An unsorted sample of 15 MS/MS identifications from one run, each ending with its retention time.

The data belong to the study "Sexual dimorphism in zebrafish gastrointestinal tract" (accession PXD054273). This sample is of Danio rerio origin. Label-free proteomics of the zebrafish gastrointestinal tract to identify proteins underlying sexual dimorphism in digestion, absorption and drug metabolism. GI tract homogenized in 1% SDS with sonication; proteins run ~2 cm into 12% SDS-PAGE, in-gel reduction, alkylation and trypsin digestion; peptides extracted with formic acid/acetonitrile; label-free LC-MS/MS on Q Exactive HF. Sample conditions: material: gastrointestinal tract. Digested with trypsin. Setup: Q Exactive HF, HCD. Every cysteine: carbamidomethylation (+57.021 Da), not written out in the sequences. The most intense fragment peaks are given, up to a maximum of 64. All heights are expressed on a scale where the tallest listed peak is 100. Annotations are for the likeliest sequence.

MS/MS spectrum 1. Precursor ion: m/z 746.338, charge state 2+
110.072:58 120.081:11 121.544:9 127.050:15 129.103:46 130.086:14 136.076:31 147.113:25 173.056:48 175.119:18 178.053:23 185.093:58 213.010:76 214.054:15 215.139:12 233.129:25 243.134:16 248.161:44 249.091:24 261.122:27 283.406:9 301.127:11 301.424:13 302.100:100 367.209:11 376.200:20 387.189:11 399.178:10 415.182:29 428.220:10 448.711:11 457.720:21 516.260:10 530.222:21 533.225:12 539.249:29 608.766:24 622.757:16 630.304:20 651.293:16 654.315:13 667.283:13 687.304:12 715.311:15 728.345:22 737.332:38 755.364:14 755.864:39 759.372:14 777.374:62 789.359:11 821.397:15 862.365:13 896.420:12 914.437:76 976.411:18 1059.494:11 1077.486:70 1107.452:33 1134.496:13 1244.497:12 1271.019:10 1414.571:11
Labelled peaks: {"147.11": "y1 +K", "248.16": "y2 +T", "516.26": "y4 +MH", "630.30": "y5 +N", "777.37": "y6 +F", "914.44": "y7 +H", "457.72": "y7++", "1077.49": "y8 +Y", "539.25": "y8++", "173.06": "b2 +GD", "302.10": "b3 +E", "415.18": "b4 +I", "715.31": "b6 +YH", "862.37": "b7 +F", "976.41": "b8 +N", "1107.45": "b9 +M", "1244.50": "b10 +H", "622.76": "b10++", "129.10": "y1-H2O", "130.09": "y1-NH3", "367.21": "y3-H2O", "759.37": "y6-H2O", "896.42": "y7-H2O", "448.71": "y7-H2O++", "1059.49": "y8-H2O", "387.19": "a4", "737.33": "precursor-H2O++", "215.14": "internal-EI-CO", "243.13": "internal-EI", "399.18": "internal-HFN", "530.22": "internal-HFNM", "110.07": "Imm-H", "120.08": "Imm-F", "136.08": "Imm-Y"}
Possible peptides:
  GDEIYHFNMHTK, 99%
Elution time: 27.4 minutes

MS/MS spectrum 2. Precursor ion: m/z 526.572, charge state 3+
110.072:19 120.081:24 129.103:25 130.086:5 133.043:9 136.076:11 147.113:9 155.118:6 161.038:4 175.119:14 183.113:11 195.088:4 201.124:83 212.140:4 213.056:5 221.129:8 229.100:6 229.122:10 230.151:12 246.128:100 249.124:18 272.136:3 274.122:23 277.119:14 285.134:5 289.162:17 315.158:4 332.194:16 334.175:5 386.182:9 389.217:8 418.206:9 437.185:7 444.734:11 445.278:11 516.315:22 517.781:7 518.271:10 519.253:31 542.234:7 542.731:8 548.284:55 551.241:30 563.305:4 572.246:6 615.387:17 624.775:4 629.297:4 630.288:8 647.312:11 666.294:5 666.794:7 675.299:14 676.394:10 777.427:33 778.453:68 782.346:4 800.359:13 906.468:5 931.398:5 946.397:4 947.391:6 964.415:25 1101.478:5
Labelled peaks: {"175.12": "y1 +R", "289.16": "y2 +N", "418.21": "y3 +E", "519.25": "y4 +T", "647.31": "y5 +Q", "964.42": "y8 +GEM", "1101.48": "y9 +H", "551.24": "y9++", "624.78": "y10++ +F", "675.30": "y11++ +T", "229.12": "b2 +DL", "800.36": "b7", "931.40": "b8 +M", "272.14": "y2-NH3", "629.30": "y5-H2O", "630.29": "y5-NH3", "315.16": "y5-H2O++", "946.40": "y8-H2O", "947.39": "y8-NH3", "542.23": "y9-H2O++", "542.73": "y9-NH3++", "666.29": "y11-H2O++", "782.35": "b7-H2O", "572.25": "b10-NH3++", "201.12": "a2", "386.18": "internal-TFH", "110.07": "Imm-H", "120.08": "Imm-F", "666.79": "y11-H2O++ M+1"}
Possible peptides:
  DLTFHGEMQTENR, 99%
Elution time: 29.9 minutes

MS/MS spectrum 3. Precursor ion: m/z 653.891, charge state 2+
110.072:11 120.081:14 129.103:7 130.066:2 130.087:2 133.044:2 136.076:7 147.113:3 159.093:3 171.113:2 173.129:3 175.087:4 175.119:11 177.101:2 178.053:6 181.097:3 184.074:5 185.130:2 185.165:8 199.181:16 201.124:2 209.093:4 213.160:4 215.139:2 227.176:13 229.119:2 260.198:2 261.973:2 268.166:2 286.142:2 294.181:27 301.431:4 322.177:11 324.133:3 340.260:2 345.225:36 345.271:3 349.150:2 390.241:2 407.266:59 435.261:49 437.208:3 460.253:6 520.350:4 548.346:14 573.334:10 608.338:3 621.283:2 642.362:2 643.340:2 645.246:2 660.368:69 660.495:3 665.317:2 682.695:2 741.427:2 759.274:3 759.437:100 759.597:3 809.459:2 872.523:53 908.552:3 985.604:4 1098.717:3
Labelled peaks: {"175.12": "y1 +R", "345.23": "y3 +GL", "460.25": "y4 +D", "573.33": "y5 +L", "660.37": "y6 +S", "759.44": "y7 +V", "872.52": "y8 +L", "985.60": "y9 +L", "209.09": "b2 +[-17.0265]-QP", "322.18": "b3 +L", "435.26": "b4 +L", "548.35": "b5 +L", "642.36": "y6-H2O", "643.34": "y6-NH3", "741.43": "y7-H2O", "181.10": "a2", "294.18": "a3", "407.27": "a4", "520.35": "a5", "171.11": "internal-GL", "173.13": "internal-SL-CO", "185.17": "internal-LV-CO", "199.18": "internal-LL-CO", "201.12": "internal-SL", "213.16": "internal-LV", "227.18": "internal-LL", "229.12": "internal-LD", "286.14": "internal-LDG", "340.26": "internal-LLL"}
Possible peptides:
  [-17.0265]-QPLLLVSLDGLR, 99%
Elution time: 74.7 minutes

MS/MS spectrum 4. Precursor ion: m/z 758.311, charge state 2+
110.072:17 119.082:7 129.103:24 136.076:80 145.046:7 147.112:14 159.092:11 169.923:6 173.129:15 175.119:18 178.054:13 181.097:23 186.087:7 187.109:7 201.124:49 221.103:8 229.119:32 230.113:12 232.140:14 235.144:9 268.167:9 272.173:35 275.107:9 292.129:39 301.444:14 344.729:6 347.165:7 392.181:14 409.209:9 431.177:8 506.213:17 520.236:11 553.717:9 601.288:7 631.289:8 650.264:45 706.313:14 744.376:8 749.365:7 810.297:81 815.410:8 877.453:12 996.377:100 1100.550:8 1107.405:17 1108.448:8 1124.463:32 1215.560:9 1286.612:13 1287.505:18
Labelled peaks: {"175.12": "y1 +R", "506.21": "y4 +GCN", "650.26": "y6 +GS", "810.30": "y7 +C", "996.38": "y8 +W", "1287.51": "y10 +YQ", "229.12": "b2 +DI", "392.18": "b3 +Y", "520.24": "b4 +Q", "706.31": "b5 +W", "1107.41": "y9-NH3", "553.72": "y9-H2O++", "201.12": "a2", "292.13": "internal-YQ", "136.08": "Imm-Y", "159.09": "Imm-W"}
Possible peptides:
  DIYQWCGSGCNR, 99%
Elution time: 39.6 minutes

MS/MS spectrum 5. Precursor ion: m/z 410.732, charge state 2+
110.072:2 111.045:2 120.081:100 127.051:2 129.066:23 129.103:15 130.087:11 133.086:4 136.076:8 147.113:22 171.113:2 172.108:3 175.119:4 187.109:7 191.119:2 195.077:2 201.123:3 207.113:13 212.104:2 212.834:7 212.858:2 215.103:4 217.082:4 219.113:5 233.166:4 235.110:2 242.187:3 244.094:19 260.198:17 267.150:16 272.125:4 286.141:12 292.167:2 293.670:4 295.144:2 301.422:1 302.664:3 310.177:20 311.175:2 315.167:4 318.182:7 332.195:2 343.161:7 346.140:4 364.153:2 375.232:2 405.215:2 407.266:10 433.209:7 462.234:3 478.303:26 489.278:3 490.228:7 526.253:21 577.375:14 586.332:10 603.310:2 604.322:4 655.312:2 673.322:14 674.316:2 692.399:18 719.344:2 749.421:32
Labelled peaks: {"147.11": "y1 +K", "260.20": "y2 +I", "407.27": "y3 +F", "478.30": "y4 +A", "577.38": "y5 +V", "692.40": "y6 +D", "749.42": "y7 +G", "129.07": "b2 +AG", "244.09": "b3 +D", "343.16": "b4 +V", "129.10": "y1-H2O", "130.09": "y1-NH3", "242.19": "y2-H2O", "315.17": "a4", "171.11": "internal-VA", "187.11": "internal-DV-CO", "191.12": "internal-AF-CO", "215.10": "internal-DV", "219.11": "internal-AF", "272.13": "internal-GDV", "286.14": "internal-DVA", "318.18": "internal-VAF", "332.20": "internal-AFI", "433.21": "internal-DVAF", "120.08": "Imm-F"}
Possible peptides:
  AGDVAFIK, 99%
Elution time: 23.1 minutes

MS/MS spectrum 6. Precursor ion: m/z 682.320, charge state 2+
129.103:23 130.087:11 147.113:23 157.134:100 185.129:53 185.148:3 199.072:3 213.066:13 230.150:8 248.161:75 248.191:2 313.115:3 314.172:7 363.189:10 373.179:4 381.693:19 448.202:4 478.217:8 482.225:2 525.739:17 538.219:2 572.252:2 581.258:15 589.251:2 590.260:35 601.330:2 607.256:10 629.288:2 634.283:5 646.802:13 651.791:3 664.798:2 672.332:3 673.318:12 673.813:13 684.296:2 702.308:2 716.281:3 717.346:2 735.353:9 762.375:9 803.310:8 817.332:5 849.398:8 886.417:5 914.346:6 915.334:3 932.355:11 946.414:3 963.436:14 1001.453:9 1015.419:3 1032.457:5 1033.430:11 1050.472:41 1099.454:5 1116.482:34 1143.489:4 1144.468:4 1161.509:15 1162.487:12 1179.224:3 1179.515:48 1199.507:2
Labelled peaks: {"147.11": "y1 +K", "248.16": "y2 +T", "363.19": "y3 +D", "478.22": "y4 +D", "607.26": "y5 +E", "735.35": "y6 +K", "849.40": "y7 +N", "963.44": "y8 +N", "482.23": "y8++", "1050.47": "y9 +S", "525.74": "y9++", "1179.52": "y10 +E", "590.26": "y10++", "646.80": "y11++ +I", "185.13": "b2 +AI", "314.17": "b3 +E", "629.29": "b6 +SNN", "1001.45": "b9 +KED", "1116.48": "b10 +D", "129.10": "y1-H2O", "130.09": "y1-NH3", "230.15": "y2-H2O", "589.25": "y5-H2O", "717.35": "y6-H2O", "946.41": "y8-NH3", "1032.46": "y9-H2O", "1161.51": "y10-H2O", "1162.49": "y10-NH3", "581.26": "y10-H2O++", "1099.45": "b10-NH3", "157.13": "a2", "673.32": "precursor-H2O++", "673.81": "precursor-NH3++"}
Possible peptides:
  AIESNNKEDDTK, 99%
Elution time: 6.1 minutes

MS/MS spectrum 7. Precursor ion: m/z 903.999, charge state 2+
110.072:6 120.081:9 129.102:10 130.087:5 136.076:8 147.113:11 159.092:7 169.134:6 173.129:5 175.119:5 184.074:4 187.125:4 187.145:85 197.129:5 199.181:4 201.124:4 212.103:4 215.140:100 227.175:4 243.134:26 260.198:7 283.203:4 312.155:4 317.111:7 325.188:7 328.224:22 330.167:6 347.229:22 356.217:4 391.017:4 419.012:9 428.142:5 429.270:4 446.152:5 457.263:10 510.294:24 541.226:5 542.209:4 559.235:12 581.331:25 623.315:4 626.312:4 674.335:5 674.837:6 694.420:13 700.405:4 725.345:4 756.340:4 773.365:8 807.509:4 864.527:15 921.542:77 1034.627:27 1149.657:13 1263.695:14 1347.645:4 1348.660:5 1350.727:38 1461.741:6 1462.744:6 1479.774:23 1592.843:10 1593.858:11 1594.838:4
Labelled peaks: {"147.11": "y1 +K", "260.20": "y2 +L", "347.23": "y3 +S", "510.29": "y4 +Y", "581.33": "y5 +A", "694.42": "y6 +L", "864.53": "y8 +GL", "921.54": "y9 +G", "1034.63": "y10 +I", "1149.66": "y11 +D", "1263.70": "y12 +N", "1350.73": "y13 +S", "1479.77": "y14 +E", "1592.84": "y15 +L", "215.14": "b2 +TI", "328.22": "b3 +L", "457.26": "b4 +E", "773.37": "b7 +SND", "129.10": "y1-H2O", "130.09": "y1-NH3", "1462.74": "y14-NH3", "197.13": "b2-H2O", "756.34": "b7-NH3", "187.15": "a2", "429.27": "a4", "173.13": "internal-SL-CO", "199.18": "internal-IL-CO", "201.12": "internal-SL", "227.18": "internal-IL", "243.13": "internal-LE", "312.16": "internal-LES-H2O", "317.11": "internal-SND", "330.17": "internal-LES", "356.22": "internal-ILE", "446.15": "internal-ESND", "136.08": "Imm-Y", "1593.86": "y15 M+1"}
Possible peptides:
  TILESNDIGGLLAYSLK, 99%
Elution time: 73.0 minutes

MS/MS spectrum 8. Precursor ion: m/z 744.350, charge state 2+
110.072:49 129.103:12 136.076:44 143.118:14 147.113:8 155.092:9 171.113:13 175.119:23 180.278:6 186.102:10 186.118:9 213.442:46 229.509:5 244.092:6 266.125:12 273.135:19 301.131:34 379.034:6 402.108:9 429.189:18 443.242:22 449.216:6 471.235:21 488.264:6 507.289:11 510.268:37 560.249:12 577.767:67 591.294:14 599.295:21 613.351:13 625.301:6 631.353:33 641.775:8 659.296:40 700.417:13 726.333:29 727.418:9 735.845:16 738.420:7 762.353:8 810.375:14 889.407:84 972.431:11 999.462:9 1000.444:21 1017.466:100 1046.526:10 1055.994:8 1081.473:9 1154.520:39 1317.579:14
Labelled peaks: {"175.12": "y1 +R", "510.27": "y4 +ATY", "625.30": "y5 +D", "726.33": "y6 +T", "889.41": "y7 +Y", "1017.47": "y8 +Q", "1154.52": "y9 +H", "577.77": "y9++", "1317.58": "y10 +Y", "659.30": "y10++", "171.11": "b2 +AV", "471.24": "b4 +YH", "599.30": "b5 +Q", "762.35": "b6 +Y", "999.46": "y8-H2O", "1000.44": "y8-NH3", "143.12": "a2", "443.24": "a4", "735.85": "precursor-NH3++", "266.13": "internal-HQ", "273.14": "internal-YH-CO", "301.13": "internal-YH", "429.19": "internal-YHQ", "110.07": "Imm-H", "136.08": "Imm-Y"}
Possible peptides:
  AVYHQYTDATYR, 99%
Elution time: 16.2 minutes

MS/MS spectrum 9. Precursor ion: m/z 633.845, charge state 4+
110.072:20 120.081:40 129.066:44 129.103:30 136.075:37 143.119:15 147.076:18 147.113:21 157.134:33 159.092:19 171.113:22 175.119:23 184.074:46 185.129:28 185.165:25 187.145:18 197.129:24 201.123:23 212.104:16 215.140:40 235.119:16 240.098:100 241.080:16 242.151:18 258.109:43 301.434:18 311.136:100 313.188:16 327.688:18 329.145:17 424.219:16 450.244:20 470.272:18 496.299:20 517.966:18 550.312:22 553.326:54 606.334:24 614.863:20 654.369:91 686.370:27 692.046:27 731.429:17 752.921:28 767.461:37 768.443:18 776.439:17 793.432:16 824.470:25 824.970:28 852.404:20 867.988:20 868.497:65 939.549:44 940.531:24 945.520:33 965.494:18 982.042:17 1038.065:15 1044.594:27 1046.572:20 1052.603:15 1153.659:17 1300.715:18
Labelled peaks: {"175.12": "y1 +R", "496.30": "y4 +HAI", "553.33": "y5 +G", "654.37": "y6 +T", "327.69": "y6++", "767.46": "y7 +L", "868.50": "y8 +T", "939.55": "y9 +A", "470.27": "y9++", "1153.66": "y11 +TI", "824.47": "y15++", "867.99": "y16++ +S", "982.04": "y18++ +EV", "258.11": "b2 +EQ", "329.15": "b3 +A", "240.10": "b2-H2O", "241.08": "b2-NH3", "311.14": "b3-H2O", "424.22": "b4-H2O", "157.13": "internal-AL-CO", "185.13": "internal-AL", "187.15": "internal-TI-CO", "197.13": "internal-TI-H2O", "215.14": "internal-TI", "235.12": "internal-PH", "242.15": "internal-LQ", "313.19": "internal-QAL", "110.07": "Imm-H", "120.08": "Imm-F", "824.97": "y15++ M+1"}
Possible peptides:
  EQALQEVSPHLFTIATLTGHAIR, 99%
Elution time: 74.3 minutes

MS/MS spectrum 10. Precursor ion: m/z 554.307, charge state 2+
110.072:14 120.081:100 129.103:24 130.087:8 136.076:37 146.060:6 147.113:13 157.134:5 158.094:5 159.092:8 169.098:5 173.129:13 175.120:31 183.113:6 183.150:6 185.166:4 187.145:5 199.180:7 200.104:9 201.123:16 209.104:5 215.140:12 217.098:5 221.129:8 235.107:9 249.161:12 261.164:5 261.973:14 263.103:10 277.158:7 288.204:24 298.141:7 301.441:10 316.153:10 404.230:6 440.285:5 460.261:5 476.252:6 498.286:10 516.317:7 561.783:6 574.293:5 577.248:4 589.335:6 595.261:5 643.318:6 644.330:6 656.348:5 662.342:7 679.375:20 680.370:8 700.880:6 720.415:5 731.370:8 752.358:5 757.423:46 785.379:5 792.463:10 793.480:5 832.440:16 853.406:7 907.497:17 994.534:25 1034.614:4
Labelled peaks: {"175.12": "y1 +R", "288.20": "y2 +L", "516.32": "y4 +LD", "679.38": "y5 +Y", "792.46": "y6 +L", "907.50": "y7 +D", "994.53": "y8 +S", "201.12": "b2 +IS", "316.15": "b3 +D", "158.09": "y1-NH3", "662.34": "y5-NH3", "183.11": "b2-H2O", "298.14": "b3-H2O", "574.29": "b5-H2O", "173.13": "a2", "136.08": "Imm-Y"}
Possible peptides:
  ISDLYLDLR, 99%
Elution time: 60.3 minutes

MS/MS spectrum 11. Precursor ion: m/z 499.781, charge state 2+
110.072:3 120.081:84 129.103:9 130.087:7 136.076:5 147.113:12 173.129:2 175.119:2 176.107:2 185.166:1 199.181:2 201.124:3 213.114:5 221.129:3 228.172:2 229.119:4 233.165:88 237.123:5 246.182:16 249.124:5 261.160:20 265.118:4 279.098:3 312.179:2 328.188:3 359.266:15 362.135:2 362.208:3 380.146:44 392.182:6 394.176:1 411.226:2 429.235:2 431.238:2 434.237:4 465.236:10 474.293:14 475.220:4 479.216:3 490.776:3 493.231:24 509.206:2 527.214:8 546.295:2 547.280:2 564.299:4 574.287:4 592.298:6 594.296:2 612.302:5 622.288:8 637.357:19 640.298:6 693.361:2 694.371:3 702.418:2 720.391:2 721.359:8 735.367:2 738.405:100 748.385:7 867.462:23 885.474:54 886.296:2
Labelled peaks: {"147.11": "y1 +K", "246.18": "y2 +V", "359.27": "y3 +L", "474.29": "y4 +D", "637.36": "y5 +Y", "738.41": "y6 +T", "885.47": "y7 +F", "261.16": "b2 +IF", "362.21": "b3 +T", "640.30": "b5 +YD", "129.10": "y1-H2O", "130.09": "y1-NH3", "228.17": "y2-H2O", "720.39": "y6-H2O", "867.46": "y7-H2O", "434.24": "y7-H2O++", "622.29": "b5-H2O", "735.37": "b6-H2O", "233.17": "a2", "612.30": "a5", "490.78": "precursor-H2O++", "201.12": "internal-DL-CO", "221.13": "internal-FT-CO", "229.12": "internal-DL", "237.12": "internal-TY-CO", "249.12": "internal-FT", "265.12": "internal-TY", "279.10": "internal-YD", "328.19": "internal-DLV", "362.14": "internal-TYD-H2O", "380.15": "internal-TYD", "392.18": "internal-YDL", "493.23": "internal-TYDL", "527.21": "internal-FTYD", "120.08": "Imm-F", "136.08": "Imm-Y"}
Possible peptides:
  IFTYDLVK, 99%
Elution time: 52.4 minutes

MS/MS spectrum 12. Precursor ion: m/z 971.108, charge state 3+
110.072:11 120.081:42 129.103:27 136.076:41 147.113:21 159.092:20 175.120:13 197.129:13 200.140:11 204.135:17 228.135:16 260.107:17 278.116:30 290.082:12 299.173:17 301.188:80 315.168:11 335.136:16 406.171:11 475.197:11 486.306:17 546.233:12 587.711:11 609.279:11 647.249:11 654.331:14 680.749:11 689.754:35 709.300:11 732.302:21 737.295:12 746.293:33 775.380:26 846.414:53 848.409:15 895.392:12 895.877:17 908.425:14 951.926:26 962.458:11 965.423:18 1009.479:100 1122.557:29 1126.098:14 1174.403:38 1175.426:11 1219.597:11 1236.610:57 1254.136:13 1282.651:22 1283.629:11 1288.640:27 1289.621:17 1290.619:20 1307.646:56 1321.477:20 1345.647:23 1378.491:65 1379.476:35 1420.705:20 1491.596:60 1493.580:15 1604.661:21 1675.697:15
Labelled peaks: {"147.11": "y1 +K", "204.14": "y2 +G", "301.19": "y3 +P", "486.31": "y5 +GK", "775.38": "y7 +CE", "846.41": "y8 +A", "1009.48": "y9 +Y", "1122.56": "y10 +L", "1236.61": "y11 +N", "1307.65": "y12 +A", "654.33": "y12++", "1420.71": "y13 +L", "1174.40": "b9", "587.71": "b9++", "1321.48": "b10 +F", "1378.49": "b11 +G", "689.75": "b11++", "1491.60": "b12 +L", "746.29": "b12++", "1604.66": "b13 +L", "1675.70": "b14 +A", "895.39": "b15++ +N", "951.93": "b16++ +L", "129.10": "y1-H2O", "299.17": "y6-H2O++", "1219.60": "y11-NH3", "1289.62": "y12-H2O", "1290.62": "y12-NH3", "680.75": "b11-H2O++", "737.30": "b12-H2O++", "965.42": "precursor-NH3+++", "200.14": "internal-NL-CO", "228.14": "internal-NL", "290.08": "internal-CE", "315.17": "internal-EGK", "475.20": "internal-CEGK", "120.08": "Imm-F", "136.08": "Imm-Y"}
Possible peptides:
  YSDRFDDCDFGLLANLYACEGKPGK, 99%
Elution time: 71.7 minutes

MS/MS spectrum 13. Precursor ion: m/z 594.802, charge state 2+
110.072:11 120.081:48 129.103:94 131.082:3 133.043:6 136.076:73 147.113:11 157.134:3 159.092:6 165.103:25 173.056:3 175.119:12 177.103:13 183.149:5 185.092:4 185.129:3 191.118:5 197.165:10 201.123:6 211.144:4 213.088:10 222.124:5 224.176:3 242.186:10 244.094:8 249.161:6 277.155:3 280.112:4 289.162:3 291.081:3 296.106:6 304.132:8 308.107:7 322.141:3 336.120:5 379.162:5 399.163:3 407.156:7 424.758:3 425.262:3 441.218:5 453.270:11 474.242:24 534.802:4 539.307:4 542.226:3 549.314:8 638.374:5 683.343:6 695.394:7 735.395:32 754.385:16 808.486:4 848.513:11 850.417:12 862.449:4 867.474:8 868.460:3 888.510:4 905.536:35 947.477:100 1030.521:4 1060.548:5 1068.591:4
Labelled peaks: {"147.11": "y1 +K", "441.22": "y3 +YM", "683.34": "y5 +LE", "754.39": "y6 +A", "867.47": "y7 +L", "1030.52": "y8 +Y", "322.14": "b3 +GTY", "129.10": "y1-H2O", "304.13": "b3-H2O", "131.08": "a2", "136.08": "Imm-Y"}
Possible peptides:
  GTYLALEYMK, 99%
Elution time: 60.6 minutes

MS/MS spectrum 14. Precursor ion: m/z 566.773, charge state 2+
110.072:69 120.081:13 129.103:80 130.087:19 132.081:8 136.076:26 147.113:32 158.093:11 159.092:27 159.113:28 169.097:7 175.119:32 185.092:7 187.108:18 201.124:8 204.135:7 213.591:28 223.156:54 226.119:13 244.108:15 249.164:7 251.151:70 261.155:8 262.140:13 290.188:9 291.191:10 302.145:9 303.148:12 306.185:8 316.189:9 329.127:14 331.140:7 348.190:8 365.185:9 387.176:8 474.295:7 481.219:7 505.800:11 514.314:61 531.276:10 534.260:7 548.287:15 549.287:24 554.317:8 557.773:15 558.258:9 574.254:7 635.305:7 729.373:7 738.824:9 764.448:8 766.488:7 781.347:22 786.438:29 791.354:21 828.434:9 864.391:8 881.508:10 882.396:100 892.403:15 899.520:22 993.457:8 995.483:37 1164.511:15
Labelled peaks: {"175.12": "y1 +R", "781.35": "y6", "882.40": "y7 +T", "995.48": "y8 +L", "251.15": "b2 +HL", "158.09": "y1-NH3", "864.39": "y7-H2O", "223.16": "a2", "557.77": "precursor-H2O++", "558.26": "precursor-NH3++", "110.07": "Imm-H", "136.08": "Imm-Y"}
Possible peptides:
  HLTYENAER, 99%
Elution time: 9.6 minutes

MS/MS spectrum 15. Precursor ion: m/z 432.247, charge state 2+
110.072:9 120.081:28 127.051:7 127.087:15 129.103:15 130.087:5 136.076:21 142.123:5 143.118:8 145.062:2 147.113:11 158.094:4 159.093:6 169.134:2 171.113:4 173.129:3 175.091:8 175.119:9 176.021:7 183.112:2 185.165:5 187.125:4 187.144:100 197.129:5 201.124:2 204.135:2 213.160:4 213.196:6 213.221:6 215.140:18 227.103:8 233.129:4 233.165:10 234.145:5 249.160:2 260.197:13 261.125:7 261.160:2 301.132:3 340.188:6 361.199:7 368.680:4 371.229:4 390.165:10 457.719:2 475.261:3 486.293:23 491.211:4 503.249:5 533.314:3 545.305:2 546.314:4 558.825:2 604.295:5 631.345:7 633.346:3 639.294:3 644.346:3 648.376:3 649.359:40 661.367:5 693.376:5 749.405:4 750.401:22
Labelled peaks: {"147.11": "y1 +K", "260.20": "y2 +L", "486.29": "y4 +PE", "649.36": "y5 +Y", "215.14": "b2 +TI", "475.26": "b4 +YP", "604.30": "b5 +E", "129.10": "y1-H2O", "130.09": "y1-NH3", "371.23": "y3-H2O", "631.35": "y5-H2O", "197.13": "b2-H2O", "187.14": "a2", "227.10": "internal-PE", "233.13": "internal-YP-CO", "261.13": "internal-YP", "340.19": "internal-PEL", "390.17": "internal-YPE", "503.25": "internal-IYPE", "136.08": "Imm-Y"}
Possible peptides:
  TIYPELK, 99%
Elution time: 27.6 minutes